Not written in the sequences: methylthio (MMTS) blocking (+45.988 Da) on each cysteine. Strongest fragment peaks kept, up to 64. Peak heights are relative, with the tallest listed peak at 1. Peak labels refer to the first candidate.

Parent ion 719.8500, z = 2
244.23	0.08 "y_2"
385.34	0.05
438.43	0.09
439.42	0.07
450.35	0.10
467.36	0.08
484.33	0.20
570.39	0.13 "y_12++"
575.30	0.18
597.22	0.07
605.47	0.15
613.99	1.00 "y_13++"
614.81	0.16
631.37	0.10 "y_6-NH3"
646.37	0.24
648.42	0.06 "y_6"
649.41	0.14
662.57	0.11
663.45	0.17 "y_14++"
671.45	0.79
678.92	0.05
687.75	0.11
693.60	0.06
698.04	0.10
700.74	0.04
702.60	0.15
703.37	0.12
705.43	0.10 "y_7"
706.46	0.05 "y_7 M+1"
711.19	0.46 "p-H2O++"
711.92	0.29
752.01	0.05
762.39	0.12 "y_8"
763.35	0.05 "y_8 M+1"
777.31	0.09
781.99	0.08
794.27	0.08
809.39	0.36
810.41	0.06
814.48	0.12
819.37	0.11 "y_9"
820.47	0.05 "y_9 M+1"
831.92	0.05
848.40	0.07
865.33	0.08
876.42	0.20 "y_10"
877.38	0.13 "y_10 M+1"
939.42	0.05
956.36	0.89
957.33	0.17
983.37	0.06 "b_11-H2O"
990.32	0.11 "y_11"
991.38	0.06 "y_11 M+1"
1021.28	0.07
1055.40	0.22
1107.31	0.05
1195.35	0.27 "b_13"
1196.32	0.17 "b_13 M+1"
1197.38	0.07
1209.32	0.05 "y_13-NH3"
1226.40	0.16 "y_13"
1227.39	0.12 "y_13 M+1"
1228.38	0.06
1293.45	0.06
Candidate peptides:
  IVSCNGGGGPLGHPK: 0.99
Molecular formula: C60H99N19O18S2
Mass error: -0.2 ppm
Share of listed intensity explained: 39%
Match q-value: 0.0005

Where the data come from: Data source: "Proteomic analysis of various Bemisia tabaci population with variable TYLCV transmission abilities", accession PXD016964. The origin of the sample is Bemisia tabaci. Whole-body proteomes of nine laboratory-reared whitefly populations from two cryptic species (MEAM1 and MED) differing in their ability to transmit Tomato yellow leaf curl virus were compared. The aim was to find insect and bacterial symbiont proteins associated with efficient virus transmission, with three biological and three technical replicates per population. Sample conditions: material: whole adult insects; medium: cotton seedlings. Proteolysis was carried out with trypsin. Instrument of acquisition: LTQ Orbitrap Velos. Fragment tolerance: 0.5 m/z.